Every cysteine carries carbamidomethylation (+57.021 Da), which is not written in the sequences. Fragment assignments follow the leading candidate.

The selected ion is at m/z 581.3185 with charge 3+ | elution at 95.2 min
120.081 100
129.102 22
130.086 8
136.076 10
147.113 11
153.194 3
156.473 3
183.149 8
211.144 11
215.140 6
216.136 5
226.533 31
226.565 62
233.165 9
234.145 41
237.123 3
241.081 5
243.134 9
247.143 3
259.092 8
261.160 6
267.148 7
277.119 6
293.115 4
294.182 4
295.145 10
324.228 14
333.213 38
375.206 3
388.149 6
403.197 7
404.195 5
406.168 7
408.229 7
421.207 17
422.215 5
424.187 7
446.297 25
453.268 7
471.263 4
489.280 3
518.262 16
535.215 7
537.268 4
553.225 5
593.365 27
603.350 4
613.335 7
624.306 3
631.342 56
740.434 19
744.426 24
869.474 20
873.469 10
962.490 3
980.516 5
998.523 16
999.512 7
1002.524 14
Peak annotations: 147.113 = y(1) | 234.145 = y(2) | 333.213 = y(3) | 446.297 = y(4) | 593.365 = y(5) | 740.434 = y(6) | 869.474 = y(7) | 998.523 = y(8) | 421.207 = b(3) | 518.262 = b(4) | 631.342 = b(5) | 744.426 = b(6) | 873.469 = b(7) | 1002.524 = b(8) | 129.102 = y(1)-H2O | 130.086 = y(1)-NH3 | 216.136 = y(2)-H2O | 215.140 = y(4)-NH3^2+ | 980.516 = y(8)-H2O | 403.197 = b(3)-H2O | 613.335 = b(5)-H2O | 603.350 = a(5) | 183.149 = PL-CO internal | 211.144 = PL internal | 233.165 = FI-CO internal | 241.081 = EE-H2O internal | 243.134 = LE internal | 259.092 = EE internal | 261.160 = FI internal | 267.148 = FF-CO internal | 277.119 = EF internal | 293.115 = YE internal | 295.145 = FF internal | 324.228 = PLL internal | 408.229 = FFI internal | 424.187 = EFF internal | 453.268 = EPLL internal | 537.268 = EFFI internal | 553.225 = EEFF internal | 120.081 = imm(F) | 136.076 = imm(Y)
Ranked matches: {"KYEPLLEEFFIVSK": "99%"}
Mods: none
Precursor mass error: -0.1 ppm
Organism: Fervidobacterium changbaicum
Precursor neutral mass: 1740.934 Da

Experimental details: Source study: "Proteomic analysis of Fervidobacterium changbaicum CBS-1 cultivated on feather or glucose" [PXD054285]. Taxon: Fervidobacterium changbaicum. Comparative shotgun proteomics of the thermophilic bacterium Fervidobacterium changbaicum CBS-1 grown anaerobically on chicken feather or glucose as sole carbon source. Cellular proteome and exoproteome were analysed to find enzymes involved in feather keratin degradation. The sample: strain: CBS-1; genome: CP026721. The digest was prepared with trypsin. Spectrometer: Orbitrap Exploris 480.